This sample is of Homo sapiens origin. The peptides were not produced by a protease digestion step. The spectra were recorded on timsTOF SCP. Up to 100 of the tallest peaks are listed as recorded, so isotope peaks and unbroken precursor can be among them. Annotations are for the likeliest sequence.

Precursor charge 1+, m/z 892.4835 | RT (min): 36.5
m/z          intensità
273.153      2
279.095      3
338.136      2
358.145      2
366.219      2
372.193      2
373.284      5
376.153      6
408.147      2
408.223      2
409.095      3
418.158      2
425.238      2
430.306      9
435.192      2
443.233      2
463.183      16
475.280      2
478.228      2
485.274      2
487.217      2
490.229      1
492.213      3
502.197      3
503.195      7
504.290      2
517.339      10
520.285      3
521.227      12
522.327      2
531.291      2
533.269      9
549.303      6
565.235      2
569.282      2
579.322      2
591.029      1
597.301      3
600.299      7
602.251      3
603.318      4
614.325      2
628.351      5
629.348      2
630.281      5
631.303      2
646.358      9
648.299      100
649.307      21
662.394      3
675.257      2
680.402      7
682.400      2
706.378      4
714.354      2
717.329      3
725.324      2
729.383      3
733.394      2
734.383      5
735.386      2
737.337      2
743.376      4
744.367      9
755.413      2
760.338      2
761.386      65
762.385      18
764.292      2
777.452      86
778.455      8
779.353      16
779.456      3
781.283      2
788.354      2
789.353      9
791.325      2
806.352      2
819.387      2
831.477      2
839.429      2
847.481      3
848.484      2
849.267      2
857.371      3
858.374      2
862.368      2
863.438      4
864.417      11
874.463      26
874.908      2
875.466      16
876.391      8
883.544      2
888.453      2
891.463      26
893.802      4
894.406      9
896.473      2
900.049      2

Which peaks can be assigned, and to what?
373.284: y3, 430.306: y4, 517.339: y5, 680.402: y6, 777.452: y7, 376.153: b3, 463.183: b4, 648.299: b6, 761.386: b7, 662.394: y6-H2O, 502.197: b5-H2O, 743.376: b7-H2O, 744.367: b7-NH3, 435.192: a4, 733.394: a7, 874.463: p-H2O, 273.153: internal SGK, 533.269: internal PYSGK, 646.358: internal PYSGKL, 649.307: b6 isotope, 762.385: b7 isotope, 778.455: y7 isotope, 779.456: y7 2nd isotope, 875.466: p-H2O isotope

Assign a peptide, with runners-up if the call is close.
{"DPYSGKLI": "99%"}

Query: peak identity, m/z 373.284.
The signal at m/z 373.284 is annotated y3: the last 3 residues (KLI), charge 1+.

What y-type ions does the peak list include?
y3, y4, y5, y6 and y7.

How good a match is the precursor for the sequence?
Calc. m/z 892.4775, error +6.8 ppm.